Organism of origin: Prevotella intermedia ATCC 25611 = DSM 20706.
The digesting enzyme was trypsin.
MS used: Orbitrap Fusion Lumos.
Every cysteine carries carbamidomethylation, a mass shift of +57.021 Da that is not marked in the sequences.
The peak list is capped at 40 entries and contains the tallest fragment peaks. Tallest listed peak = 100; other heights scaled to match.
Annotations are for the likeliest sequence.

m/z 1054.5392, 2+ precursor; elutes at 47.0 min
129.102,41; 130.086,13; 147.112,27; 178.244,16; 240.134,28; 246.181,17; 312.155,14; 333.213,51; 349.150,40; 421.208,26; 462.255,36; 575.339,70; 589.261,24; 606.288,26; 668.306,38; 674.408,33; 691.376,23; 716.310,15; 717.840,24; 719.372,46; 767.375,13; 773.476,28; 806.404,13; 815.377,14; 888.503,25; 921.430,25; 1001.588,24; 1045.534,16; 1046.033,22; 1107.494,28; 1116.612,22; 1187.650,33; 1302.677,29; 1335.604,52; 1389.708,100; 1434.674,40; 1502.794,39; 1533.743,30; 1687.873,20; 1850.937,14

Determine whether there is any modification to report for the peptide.
No modifications to list.

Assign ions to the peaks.
- y1-H2O, 129.10
- y1-NH3, 130.09
- y1, 147.11
- b2-H2O, 240.13
- y2, 246.18
- y3, 333.21
- int(YGQ), 349.15
- b3, 421.21
- y4, 462.26
- y5, 575.34
- b5-NH3, 589.26
- b5, 606.29
- b12^2+, 668.31
- y6, 674.41
- a6, 691.38
- b13^2+, 717.84
- b6, 719.37
- b14^2+, 767.38
- y7, 773.48
- b7, 806.40
- y8, 888.50
- b8, 921.43
- y9, 1001.59
- p-H2O^2+, 1045.53
- p-NH3^2+, 1046.03
- b10, 1107.49
- y10, 1116.61
- y11, 1187.65
- y12, 1302.68
- b12, 1335.60
- y13, 1389.71
- b13, 1434.67
- y14, 1502.79
- b14, 1533.74
- y16, 1687.87
- y17, 1850.94

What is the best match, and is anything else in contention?
KEYGQISDADIDVVLESVK [99%]

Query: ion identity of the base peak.
The ion at m/z 1389.708 is y13, corresponding to the last 13 residues (SDADIDVVLESVK), charge 1+.

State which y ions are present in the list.
y1, y2, y3, y4, y5, y6, y7, y8, y9, y10, y11, y12, y13, y14, y16 and y17.

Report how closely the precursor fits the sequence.
The calculated m/z equals 1054.5415; accordingly, the error equals -2.2 ppm.